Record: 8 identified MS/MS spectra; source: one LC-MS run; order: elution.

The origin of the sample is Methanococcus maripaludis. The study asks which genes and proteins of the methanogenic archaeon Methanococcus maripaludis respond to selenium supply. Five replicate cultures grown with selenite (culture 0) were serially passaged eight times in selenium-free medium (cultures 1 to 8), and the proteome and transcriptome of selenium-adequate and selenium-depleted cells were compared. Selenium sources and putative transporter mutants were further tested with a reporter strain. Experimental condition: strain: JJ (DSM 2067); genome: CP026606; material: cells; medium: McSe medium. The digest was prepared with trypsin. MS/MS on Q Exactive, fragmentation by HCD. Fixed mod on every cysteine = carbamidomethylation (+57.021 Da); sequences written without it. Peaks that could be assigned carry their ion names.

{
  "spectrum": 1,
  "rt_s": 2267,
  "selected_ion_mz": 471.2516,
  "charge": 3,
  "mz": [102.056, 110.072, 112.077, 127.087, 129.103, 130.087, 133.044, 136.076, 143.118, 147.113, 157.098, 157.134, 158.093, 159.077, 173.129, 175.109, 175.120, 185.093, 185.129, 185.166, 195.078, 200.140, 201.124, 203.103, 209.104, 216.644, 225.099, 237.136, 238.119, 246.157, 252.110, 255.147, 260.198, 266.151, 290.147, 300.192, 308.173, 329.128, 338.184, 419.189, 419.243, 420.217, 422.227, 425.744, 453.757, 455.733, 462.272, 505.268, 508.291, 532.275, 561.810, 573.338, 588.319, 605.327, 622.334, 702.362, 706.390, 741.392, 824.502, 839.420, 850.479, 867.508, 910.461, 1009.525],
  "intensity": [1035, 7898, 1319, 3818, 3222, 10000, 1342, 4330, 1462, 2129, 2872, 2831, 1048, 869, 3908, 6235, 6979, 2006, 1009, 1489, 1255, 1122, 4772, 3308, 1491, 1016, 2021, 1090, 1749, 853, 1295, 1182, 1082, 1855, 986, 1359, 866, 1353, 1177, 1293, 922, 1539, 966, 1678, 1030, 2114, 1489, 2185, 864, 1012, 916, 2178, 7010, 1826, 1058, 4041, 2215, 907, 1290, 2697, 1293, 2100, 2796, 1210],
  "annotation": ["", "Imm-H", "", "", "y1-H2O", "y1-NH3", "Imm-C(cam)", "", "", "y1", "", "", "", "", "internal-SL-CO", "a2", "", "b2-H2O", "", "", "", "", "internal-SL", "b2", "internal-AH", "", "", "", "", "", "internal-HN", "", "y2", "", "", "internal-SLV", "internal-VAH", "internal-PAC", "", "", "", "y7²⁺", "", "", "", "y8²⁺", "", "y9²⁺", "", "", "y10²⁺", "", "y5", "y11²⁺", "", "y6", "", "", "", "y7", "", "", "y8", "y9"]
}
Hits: {"TTSLVAHNPACIK": "almost certain, 99%"}
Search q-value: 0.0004 | Protein match: Small ribosomal subunit protein uS17 (rps17, Q6LXE4) | Position in protein: 66-78 | Protein's organism: Methanococcus maripaludis | Precursor neutral mass: 1410.733 Da | Order not shown by the fragments: P9-C11

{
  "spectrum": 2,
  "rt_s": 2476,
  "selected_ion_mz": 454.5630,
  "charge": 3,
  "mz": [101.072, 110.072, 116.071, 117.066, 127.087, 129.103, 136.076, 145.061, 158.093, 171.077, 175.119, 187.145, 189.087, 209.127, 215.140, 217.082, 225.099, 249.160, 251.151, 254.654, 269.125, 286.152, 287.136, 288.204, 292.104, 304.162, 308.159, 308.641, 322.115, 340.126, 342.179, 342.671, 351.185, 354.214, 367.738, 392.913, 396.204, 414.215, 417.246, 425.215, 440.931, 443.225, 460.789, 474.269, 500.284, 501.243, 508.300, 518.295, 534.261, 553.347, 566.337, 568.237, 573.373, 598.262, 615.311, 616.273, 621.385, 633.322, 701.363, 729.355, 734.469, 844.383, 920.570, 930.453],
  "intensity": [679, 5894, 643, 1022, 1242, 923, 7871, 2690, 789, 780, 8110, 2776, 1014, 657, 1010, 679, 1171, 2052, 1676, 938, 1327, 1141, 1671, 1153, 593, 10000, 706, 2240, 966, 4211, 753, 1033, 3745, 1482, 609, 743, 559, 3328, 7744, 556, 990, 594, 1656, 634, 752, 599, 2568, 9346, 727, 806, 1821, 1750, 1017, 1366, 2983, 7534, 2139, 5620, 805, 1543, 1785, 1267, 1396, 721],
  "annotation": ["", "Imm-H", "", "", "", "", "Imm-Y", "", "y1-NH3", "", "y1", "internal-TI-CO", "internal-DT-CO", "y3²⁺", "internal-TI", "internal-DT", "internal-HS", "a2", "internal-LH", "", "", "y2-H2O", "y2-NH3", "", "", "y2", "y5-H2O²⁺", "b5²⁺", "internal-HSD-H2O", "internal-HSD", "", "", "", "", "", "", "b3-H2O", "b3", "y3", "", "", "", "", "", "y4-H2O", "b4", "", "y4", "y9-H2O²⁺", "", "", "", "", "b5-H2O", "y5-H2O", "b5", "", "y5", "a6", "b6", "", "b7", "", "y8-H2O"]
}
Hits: {"YLHSDIDTIER": "almost certain, 99%"}
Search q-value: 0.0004 | Protein match: UvrABC system protein B (uvrB, Q6LZA2) | Position in protein: 472-482 | Protein's organism: Methanococcus maripaludis | Precursor neutral mass: 1360.667 Da | Order not shown by the fragments: Y1-H3

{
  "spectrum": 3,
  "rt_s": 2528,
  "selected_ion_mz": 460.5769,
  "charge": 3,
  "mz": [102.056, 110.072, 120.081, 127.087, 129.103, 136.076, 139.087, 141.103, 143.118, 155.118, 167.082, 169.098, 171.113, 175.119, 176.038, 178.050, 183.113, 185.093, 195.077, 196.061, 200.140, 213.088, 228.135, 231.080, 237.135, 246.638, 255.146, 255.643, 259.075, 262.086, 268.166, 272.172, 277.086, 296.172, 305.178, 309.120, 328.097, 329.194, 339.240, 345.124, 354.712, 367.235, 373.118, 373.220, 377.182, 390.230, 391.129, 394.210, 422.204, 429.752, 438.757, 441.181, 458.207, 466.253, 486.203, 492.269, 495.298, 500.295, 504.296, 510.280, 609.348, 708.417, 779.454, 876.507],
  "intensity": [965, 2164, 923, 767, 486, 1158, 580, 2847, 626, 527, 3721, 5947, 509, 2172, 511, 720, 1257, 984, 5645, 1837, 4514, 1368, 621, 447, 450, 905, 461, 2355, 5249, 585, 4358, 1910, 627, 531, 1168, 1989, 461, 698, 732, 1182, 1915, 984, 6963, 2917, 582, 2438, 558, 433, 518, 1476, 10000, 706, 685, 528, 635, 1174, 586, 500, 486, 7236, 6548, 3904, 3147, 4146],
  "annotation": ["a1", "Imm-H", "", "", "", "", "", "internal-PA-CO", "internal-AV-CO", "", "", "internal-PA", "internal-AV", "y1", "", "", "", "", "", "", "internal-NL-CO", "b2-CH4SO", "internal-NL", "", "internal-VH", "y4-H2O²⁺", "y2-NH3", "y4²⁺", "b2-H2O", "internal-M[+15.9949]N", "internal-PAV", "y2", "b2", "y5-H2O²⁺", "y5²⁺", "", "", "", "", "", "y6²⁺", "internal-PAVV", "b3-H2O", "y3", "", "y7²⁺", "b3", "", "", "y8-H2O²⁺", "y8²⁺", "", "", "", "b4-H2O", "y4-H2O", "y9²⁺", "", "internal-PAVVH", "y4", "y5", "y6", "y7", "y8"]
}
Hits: {"EM[+15.9949]NLPAVVHTPR": "almost certain, 99%"}
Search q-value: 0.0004 | Precursor neutral mass: 1378.709 Da | Order not shown by the fragments: E1-M2

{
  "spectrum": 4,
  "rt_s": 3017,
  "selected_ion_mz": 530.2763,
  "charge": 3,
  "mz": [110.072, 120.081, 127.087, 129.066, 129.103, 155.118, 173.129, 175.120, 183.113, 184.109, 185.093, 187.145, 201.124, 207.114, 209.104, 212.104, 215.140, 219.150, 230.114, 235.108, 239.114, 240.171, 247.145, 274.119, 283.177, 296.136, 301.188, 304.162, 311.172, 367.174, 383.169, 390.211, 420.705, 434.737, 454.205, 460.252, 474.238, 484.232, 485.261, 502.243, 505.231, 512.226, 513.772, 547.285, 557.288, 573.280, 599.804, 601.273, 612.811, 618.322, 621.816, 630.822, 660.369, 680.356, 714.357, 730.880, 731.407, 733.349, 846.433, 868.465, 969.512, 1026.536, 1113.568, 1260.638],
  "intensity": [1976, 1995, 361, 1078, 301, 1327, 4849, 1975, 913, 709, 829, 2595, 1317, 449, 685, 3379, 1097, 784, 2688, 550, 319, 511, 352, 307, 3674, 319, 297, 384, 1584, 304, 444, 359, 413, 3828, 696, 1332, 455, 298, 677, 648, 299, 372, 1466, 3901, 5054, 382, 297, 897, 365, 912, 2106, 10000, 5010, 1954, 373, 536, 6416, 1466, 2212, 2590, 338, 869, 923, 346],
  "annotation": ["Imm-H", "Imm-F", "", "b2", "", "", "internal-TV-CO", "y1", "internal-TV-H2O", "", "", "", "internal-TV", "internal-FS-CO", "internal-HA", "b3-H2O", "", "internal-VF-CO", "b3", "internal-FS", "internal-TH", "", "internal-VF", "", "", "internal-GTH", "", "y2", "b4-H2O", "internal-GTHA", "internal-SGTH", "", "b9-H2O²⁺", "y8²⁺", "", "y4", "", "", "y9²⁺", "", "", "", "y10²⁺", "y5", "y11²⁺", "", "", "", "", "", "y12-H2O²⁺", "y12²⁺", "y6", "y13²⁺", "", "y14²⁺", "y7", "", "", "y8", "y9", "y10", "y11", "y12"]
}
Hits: {"GATVFSGTHALSGVER": "almost certain, 99%"}
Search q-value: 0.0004 | Precursor neutral mass: 1587.807 Da | Order not shown by the fragments: G1-A2, G13-V14

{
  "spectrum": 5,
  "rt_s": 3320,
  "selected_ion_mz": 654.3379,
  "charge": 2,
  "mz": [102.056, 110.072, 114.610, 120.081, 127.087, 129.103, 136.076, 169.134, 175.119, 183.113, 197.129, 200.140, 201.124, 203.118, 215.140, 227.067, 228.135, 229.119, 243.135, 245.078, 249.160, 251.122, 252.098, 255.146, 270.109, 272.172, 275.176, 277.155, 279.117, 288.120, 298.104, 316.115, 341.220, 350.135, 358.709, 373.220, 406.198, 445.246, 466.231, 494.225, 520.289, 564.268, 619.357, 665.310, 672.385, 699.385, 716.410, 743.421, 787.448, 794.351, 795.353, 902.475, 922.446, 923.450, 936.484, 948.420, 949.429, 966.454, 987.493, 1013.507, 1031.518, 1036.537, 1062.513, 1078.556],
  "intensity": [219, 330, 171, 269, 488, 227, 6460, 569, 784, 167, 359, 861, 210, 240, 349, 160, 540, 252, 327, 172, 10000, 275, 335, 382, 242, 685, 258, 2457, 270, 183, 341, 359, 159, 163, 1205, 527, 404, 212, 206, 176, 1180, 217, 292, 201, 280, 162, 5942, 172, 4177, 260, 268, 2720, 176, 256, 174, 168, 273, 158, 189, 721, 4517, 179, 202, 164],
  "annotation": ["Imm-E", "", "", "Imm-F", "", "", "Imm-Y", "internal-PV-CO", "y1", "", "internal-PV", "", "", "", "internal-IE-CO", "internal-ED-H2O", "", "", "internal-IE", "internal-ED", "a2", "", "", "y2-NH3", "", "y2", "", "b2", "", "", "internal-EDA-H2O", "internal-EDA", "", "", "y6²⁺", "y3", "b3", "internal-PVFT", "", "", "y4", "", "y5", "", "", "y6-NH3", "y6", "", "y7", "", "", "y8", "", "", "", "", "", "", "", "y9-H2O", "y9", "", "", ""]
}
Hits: {"YIEDAPVFTPR": "almost certain, 99%"}
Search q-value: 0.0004 | Precursor neutral mass: 1306.661 Da | Order not shown by the fragments: Y1-I2

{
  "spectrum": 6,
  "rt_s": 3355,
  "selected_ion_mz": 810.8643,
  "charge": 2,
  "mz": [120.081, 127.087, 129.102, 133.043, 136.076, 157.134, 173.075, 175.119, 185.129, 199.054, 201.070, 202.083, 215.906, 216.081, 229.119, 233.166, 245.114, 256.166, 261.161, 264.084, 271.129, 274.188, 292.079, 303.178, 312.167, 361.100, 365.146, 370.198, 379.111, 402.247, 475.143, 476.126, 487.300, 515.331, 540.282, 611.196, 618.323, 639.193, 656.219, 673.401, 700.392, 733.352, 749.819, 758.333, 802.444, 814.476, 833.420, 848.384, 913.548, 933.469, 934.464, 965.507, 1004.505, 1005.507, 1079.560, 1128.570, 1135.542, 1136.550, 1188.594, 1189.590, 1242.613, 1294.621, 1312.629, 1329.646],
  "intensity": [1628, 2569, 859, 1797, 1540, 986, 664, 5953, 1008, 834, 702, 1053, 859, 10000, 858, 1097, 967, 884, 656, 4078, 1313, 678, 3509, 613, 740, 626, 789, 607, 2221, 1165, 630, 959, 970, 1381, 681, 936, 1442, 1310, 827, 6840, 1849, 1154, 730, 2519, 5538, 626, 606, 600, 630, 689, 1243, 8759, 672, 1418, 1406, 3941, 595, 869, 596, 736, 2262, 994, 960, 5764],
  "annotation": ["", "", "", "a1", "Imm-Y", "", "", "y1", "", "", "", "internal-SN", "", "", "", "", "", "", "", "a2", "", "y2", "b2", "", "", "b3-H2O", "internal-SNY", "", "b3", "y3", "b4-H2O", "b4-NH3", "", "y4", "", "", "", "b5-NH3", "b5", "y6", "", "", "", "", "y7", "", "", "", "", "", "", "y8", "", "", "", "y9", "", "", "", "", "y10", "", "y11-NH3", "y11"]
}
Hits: {"CMSNYYEGTLQVR": "almost certain, 99%"}
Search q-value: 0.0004 | Precursor neutral mass: 1619.714 Da | Order not shown by the fragments: C1-M2, G8-T9

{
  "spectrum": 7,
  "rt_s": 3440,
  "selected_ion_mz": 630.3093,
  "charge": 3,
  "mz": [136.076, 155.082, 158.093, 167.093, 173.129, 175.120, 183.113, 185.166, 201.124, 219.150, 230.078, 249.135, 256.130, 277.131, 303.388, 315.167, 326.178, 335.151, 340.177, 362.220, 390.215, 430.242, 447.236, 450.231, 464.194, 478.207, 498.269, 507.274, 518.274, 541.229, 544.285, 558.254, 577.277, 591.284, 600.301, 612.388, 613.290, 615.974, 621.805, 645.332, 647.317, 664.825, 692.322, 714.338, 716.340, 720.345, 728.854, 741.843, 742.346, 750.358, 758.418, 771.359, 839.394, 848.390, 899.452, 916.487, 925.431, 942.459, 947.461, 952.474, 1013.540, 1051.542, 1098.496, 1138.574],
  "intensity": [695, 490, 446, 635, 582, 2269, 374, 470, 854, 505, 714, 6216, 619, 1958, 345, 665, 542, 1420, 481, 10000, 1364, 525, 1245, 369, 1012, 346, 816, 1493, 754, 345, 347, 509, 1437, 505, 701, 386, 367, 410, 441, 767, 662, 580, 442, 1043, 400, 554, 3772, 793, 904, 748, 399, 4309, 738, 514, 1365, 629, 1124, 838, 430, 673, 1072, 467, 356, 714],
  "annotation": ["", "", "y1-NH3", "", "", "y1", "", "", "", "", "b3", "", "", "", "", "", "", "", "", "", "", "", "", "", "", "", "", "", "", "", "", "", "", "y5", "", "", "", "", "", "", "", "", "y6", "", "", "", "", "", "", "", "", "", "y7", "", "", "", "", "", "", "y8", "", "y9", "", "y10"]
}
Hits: {"GGDIVGDHSVIFTTEGER": "highly likely, 90%"}
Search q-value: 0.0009 | Protein match: 4-hydroxy-tetrahydrodipicolinate reductase (dapB, Q6LYR5) | Position in protein: 212-229 | Protein's organism: Methanococcus maripaludis | Precursor neutral mass: 1887.906 Da | Order not shown by the fragments: G1-D3, I4-H8, T14-E17

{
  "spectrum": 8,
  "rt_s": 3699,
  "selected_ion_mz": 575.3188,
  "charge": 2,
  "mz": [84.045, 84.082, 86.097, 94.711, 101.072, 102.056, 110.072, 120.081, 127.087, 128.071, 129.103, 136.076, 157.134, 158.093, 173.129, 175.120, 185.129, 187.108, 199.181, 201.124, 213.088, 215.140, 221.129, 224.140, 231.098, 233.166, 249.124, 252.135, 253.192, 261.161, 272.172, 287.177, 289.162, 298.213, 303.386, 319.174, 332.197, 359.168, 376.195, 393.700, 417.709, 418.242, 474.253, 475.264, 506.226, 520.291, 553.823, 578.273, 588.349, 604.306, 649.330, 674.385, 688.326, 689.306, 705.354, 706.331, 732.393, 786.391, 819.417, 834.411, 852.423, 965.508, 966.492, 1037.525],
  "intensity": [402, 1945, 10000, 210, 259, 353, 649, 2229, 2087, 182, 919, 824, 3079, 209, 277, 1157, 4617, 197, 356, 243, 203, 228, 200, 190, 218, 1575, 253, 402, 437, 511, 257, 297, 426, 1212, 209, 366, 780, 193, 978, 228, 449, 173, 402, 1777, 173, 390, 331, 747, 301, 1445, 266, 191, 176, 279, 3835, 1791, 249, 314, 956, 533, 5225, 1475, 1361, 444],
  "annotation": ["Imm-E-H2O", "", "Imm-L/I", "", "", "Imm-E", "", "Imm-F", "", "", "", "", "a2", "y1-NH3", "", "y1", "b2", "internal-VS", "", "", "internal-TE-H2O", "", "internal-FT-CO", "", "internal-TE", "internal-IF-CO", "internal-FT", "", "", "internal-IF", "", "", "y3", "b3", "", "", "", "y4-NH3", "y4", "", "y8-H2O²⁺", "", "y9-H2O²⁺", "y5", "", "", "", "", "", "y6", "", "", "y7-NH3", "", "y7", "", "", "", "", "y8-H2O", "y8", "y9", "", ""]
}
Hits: {"ALIFTEVSGGR": "almost certain, 99%"}
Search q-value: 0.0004 | Precursor neutral mass: 1148.623 Da | Order not shown by the fragments: A1-L2